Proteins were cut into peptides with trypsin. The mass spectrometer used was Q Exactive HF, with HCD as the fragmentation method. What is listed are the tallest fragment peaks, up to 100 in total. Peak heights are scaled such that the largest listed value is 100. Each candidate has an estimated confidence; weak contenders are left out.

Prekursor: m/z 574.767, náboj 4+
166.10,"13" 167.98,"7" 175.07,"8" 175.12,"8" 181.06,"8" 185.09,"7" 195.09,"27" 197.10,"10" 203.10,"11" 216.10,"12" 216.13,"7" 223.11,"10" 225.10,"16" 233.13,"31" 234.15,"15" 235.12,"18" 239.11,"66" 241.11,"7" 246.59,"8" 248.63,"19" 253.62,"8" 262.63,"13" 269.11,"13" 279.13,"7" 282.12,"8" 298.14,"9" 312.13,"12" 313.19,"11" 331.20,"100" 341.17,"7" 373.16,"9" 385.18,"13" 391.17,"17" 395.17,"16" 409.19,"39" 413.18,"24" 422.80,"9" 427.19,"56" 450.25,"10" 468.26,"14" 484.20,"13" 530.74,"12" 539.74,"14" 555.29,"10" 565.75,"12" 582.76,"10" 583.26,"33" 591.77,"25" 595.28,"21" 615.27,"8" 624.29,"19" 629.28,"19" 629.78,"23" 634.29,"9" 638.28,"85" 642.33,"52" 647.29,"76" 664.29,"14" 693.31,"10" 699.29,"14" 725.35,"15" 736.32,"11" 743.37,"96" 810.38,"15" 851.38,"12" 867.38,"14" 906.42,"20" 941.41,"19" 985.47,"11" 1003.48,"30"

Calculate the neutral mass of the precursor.
2295.039 Da [(m/z − 1.00728) × 4].

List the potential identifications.
1. HTSTPASQMHSQPYTSSHPSK | high

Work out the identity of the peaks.
175.07: int(SS)
185.09: int(PS)
197.10: int(HS-CO)
216.10: int(SQ)
216.13: y2-H2O
225.10: int(HS)
234.15: y2
235.12: int(HP)
239.11: b2
241.11: int(MH-CO)
253.62: b5-H2O(2+)
262.63: b5(2+)
269.11: int(MH)
298.14: b6(2+)
312.13: int(SSH)
313.19: y3-H2O
331.20: y3
409.19: b4-H2O
413.18: int(TSSH)
427.19: b4
450.25: y4-H2O
468.26: y4
484.20: int(SQMH)
530.74: b10-H2O(2+)
539.74: b10(2+)
555.29: y5
583.26: b11(2+)
595.28: b6
638.28: b12-H2O(2+)
642.33: y6
647.29: b12(2+)
664.29: b7-H2O
725.35: y7-H2O
743.37: y7
810.38: b8
851.38: y15(2+)
906.42: y8
941.41: b9
985.47: y9-H2O
1003.48: y9